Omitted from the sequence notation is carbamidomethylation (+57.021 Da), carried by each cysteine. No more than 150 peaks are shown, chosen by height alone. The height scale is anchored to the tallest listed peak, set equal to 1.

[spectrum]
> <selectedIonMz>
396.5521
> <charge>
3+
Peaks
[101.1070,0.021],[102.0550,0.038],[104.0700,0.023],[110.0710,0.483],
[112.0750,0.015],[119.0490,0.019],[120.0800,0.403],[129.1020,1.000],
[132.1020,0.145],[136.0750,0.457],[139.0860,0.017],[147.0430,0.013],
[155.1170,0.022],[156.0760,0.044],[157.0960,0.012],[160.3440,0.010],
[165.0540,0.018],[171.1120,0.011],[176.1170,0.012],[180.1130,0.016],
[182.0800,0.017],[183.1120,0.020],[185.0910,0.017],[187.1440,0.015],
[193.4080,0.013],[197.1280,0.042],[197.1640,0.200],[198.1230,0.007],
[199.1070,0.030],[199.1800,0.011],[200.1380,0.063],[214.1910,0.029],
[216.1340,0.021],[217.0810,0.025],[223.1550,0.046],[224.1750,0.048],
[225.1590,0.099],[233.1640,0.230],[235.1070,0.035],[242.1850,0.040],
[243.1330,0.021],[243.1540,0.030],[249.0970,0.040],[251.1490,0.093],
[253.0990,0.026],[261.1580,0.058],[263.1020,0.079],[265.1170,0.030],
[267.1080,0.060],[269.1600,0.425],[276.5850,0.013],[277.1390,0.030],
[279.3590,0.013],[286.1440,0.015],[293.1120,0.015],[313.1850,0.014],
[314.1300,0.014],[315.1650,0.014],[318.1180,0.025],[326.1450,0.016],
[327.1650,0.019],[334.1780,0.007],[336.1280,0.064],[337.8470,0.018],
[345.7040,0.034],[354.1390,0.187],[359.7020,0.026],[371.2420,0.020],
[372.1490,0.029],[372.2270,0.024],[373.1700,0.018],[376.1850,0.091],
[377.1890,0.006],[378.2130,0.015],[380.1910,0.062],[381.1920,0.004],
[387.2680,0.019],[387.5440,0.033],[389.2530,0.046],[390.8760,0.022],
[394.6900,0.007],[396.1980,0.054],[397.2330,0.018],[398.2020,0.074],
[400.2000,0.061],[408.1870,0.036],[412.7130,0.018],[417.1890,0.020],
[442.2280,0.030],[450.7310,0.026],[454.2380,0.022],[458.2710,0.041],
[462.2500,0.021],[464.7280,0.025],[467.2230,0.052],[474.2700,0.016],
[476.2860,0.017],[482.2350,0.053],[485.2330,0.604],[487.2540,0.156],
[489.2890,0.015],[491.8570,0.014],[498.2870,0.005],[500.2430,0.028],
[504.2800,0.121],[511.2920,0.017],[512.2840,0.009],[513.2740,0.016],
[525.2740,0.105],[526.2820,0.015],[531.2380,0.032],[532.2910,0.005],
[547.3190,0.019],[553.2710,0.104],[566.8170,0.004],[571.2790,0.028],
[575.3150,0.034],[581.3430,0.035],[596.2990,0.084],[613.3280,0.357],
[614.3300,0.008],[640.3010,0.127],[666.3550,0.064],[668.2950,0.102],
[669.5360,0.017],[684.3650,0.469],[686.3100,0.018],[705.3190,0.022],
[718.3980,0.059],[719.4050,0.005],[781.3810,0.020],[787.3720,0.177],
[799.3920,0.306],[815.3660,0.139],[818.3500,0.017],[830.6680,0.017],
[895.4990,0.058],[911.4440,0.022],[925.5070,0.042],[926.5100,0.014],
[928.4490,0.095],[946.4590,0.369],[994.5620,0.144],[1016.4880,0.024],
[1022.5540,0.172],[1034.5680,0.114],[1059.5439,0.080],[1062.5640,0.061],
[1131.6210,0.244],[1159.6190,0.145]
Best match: KLFDAKSEHL (firm, 99%)
Calculated monoisotopic mass: 1186.6346 Da | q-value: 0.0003 | Measured neutral mass: 1186.634 Da | Stretches of unproven order: none
Identified fragments:
132.10: y1
269.16: y2
398.20: y3
485.23: y4
613.33: y5
684.37: y6
799.39: y7
400.20: y7^2
946.46: y8
1059.54: y9
242.19: b2
389.25: b3
504.28: b4
575.32: b5
251.15: y2-18
380.19: y3-18
467.22: y4-18
596.30: y5-17
666.36: y6-18
781.38: y7-18
928.45: y8-18
464.73: y8-18^2
224.18: b2-18
225.16: b2-17
371.24: b3-18
372.23: b3-17
487.25: b4-17
101.11: a1
214.19: a2
476.29: a4
547.32: a5
390.88: p-17^3
198.12: int. KS-18
200.14: int. AK
216.13: int. KS
217.08: int. SE
233.16: int. LF-28
235.11: int. FD-28
249.10: int. EH-18
261.16: int. LF
263.10: int. FD
267.11: int. EH
315.17: int. DAK
336.13: int. SEH-18
354.14: int. SEH
376.19: int. LFD
482.24: int. KSEH
102.06: imm E
110.07: imm H
120.08: imm F
377.19: int. LFD 13C
381.19: y3-18 13C
614.33: y5 13C

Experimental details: Which protease was used? None; the peptides were measured undigested. The mass spectrometer used for acquisition was Orbitrap Fusion Lumos.